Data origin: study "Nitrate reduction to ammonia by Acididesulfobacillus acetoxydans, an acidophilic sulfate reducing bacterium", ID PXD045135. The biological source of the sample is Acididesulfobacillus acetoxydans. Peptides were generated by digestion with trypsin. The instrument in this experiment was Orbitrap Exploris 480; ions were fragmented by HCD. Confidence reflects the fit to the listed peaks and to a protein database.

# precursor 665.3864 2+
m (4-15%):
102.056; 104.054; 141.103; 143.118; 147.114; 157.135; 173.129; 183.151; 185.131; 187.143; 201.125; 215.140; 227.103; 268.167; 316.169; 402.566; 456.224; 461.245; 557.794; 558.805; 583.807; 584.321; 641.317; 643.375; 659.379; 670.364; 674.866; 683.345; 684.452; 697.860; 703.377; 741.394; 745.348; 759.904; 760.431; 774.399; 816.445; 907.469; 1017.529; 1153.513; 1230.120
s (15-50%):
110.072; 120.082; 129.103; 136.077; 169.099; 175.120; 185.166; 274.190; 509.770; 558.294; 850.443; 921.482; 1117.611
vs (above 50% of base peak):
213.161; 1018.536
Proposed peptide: VLVPAFSLNDVR (prob. 0.99)
Explained intensity: 56%
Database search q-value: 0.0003
Source protein: Patatin/Phospholipase A2-related protein (DEACI_1109, A0A8S0XAY1)
Species: Acididesulfobacillus acetoxydans
Neutral mass: 1328.758 Da
Order taken from the database: V1-L2, S7-D10
Peaks accounted for: 120.082 imm F | 141.103 PA-CO internal | 169.099 PA internal | 173.129 SL-CO internal | 175.120 y(1) | 185.166 a(2) | 201.125 SL internal | 213.161 b(2) | 268.167 VPA internal | 274.190 y(2) | 316.169 PAF internal | 461.245 y(8)^2+ | 509.770 y(9)^2+ | 703.377 y(6) | 850.443 y(7) | 921.482 y(8) | 1018.536 y(9) | 1117.611 y(10)